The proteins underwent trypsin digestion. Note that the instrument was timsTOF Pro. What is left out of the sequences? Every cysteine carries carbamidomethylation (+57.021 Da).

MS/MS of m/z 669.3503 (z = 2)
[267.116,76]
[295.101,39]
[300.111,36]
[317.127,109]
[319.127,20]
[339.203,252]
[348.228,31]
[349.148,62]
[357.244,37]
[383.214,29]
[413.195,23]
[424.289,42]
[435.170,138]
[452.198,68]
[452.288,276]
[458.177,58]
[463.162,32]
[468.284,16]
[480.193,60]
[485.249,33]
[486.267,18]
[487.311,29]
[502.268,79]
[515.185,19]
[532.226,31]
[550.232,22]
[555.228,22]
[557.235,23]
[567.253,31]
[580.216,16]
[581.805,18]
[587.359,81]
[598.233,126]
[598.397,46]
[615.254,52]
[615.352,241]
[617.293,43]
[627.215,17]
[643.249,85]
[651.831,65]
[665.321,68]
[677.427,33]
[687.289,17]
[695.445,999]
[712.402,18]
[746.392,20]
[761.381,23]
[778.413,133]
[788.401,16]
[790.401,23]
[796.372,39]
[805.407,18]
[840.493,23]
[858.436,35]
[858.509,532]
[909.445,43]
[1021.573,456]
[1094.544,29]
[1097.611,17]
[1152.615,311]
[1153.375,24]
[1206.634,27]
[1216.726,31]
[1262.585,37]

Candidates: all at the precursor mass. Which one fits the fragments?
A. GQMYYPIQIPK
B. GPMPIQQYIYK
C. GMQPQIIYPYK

It's A: GQMYYPIQIPK. Matched b and y ions: 11 for A, 0 for B and 2 for C.

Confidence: near certain, 99%
Assigned peaks: 695.445 y6 | 858.509 y7 | 1021.573 y8 | 1152.615 y9 | 452.288 int. PIQI | 339.203 int. PIQ | 317.127 b3 | 643.249 b5 | 502.268 int. YPIQ | 452.198 a4 | 480.193 b4 | 458.177 int. MYY | 598.397 y5 | 357.244 y3 | 463.162 b4-NH3 | 348.228 y6++ | 1094.544 b9 | 555.228 int. MYYP | 468.284 y4-NH3